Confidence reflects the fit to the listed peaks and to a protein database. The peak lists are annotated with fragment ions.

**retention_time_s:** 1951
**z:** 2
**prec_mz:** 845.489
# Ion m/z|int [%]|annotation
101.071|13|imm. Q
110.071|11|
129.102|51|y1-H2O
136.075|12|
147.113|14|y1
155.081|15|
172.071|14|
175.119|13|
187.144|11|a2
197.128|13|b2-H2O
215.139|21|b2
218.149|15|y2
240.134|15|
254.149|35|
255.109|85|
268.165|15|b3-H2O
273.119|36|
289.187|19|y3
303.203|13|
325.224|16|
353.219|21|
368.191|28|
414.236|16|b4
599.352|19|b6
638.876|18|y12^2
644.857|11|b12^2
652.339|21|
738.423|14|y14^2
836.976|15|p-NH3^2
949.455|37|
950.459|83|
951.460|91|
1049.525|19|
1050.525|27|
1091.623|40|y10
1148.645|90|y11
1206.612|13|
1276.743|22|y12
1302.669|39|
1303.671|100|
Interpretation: LTAQKGPGFFLQIAAK (prob. 99%)
Calculated mass: 1688.9614 Da
Bonds covered: 8 of 15
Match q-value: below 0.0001
Neutral mass: 1688.963 Da
Order not shown by the fragments: L1-T2, A3-Q4, P7-Q12

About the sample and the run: Biological source: Akkermansia muciniphila ATCC BAA-835. Sample details: strain: MucT (ATCC BAA-835); material: cells; medium: basal medium; treatment: vehicle control; time: 21 h. Digestion: trypsin. MS/MS on Orbitrap Exploris 480, fragmentation by HCD.